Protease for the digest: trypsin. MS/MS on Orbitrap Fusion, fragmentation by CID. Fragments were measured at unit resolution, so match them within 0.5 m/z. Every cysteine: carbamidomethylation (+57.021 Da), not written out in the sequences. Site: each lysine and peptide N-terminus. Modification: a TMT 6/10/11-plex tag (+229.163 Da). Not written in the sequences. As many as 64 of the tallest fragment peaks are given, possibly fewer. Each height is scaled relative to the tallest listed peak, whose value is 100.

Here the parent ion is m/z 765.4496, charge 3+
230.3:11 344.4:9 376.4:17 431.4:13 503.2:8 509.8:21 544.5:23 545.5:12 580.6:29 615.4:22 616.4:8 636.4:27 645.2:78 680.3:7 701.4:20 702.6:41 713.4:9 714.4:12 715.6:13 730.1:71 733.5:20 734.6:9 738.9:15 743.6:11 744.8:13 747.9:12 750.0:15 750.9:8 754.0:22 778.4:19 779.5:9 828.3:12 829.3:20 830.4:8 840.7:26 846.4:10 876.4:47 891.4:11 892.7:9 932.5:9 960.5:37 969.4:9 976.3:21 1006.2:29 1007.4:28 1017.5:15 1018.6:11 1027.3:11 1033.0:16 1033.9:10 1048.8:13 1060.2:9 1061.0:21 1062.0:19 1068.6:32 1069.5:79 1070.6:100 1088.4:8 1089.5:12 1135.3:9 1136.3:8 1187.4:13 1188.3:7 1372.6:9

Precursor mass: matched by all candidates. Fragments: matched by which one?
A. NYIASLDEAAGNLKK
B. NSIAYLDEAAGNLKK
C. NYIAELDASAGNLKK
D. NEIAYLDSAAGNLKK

B, sequence NSIAYLDEAAGNLKK.

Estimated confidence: almost certain, 99%
Fragment matches:
y1 376.4
b2 431.4
y7++ 580.6
b4 615.4
b4 isotope 616.4
y8++ 645.2
y9++ 702.6
y2 733.5
y2 isotope 734.6
b5 778.4
b5 isotope 779.5
y11++ 840.7
y3 846.4
y12++ 876.4
b6 891.4
y13++ 932.5
y4 960.5
y14++ 976.3
y5 1017.5
y5 isotope 1018.6
y6-H2O 1070.6